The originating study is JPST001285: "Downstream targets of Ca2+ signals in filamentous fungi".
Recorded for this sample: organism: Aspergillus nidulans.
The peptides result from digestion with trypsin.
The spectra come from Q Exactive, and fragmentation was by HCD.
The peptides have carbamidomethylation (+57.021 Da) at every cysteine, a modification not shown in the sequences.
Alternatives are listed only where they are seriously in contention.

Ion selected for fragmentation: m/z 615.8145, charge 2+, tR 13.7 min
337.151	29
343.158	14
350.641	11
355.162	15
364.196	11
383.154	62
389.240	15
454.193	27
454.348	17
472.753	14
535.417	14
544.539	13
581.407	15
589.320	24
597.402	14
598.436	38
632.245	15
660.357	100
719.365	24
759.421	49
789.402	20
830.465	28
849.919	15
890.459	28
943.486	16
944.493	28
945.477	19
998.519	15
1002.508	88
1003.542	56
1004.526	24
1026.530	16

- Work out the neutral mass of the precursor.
  M = (m/z − 1.00728) × 2 = 1229.614 Da.

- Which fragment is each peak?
  y3 +LEK = 389.240 | y5 +AE = 589.320 | y6 +A = 660.357 | y7 +V = 759.421 | y8 +A = 830.465 | y9 +D = 945.477 | y10 +G = 1002.508 | b4-18 = 383.154 | b5-18 = 454.193

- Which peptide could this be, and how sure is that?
  EVGDAVAAELEK [confident]

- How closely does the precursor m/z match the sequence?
  Error +0.4 ppm vs. calculated m/z 615.8142.

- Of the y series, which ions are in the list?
  y3, y5, y6, y7, y8, y9 and y10.